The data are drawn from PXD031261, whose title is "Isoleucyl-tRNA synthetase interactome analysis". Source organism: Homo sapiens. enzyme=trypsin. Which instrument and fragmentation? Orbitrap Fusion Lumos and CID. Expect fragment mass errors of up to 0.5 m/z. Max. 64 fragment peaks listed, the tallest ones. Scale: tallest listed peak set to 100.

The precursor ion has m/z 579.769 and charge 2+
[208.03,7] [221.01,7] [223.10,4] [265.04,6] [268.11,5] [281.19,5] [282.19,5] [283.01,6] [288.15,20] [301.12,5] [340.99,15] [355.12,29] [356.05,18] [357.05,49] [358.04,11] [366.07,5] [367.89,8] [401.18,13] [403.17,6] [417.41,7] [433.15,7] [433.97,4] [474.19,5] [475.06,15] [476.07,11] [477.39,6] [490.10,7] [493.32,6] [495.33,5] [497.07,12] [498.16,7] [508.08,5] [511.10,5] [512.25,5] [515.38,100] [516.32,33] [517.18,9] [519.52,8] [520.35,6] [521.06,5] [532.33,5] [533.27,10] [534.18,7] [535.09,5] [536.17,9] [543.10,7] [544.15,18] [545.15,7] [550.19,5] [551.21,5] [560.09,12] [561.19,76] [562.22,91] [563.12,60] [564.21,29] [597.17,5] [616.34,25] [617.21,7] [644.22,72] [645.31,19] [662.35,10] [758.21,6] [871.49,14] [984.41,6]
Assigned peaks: 288.15 -> y2 +IR | 401.18 -> y3 +I | 515.38 -> y4 +N | 662.35 -> y5 +F | 497.07 -> b4 | 644.22 -> b5 +F | 758.21 -> b6 +N | 871.49 -> b7 +I | 984.41 -> b8 +I | 223.10 -> a2 | 516.32 -> y4 iso1 | 645.31 -> b5 iso1
Suggested sequence: VC[+47.9847]MDFNIIR
Match probability: 0.85
Alternatives: none found
PTMs: trioxidation on C2; Calculated monoisotopic mass: 1157.5209 Da; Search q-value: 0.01; Protein: Isoleucine--tRNA ligase, cytoplasmic (IARS1, P41252); Neutral mass: 1157.523 Da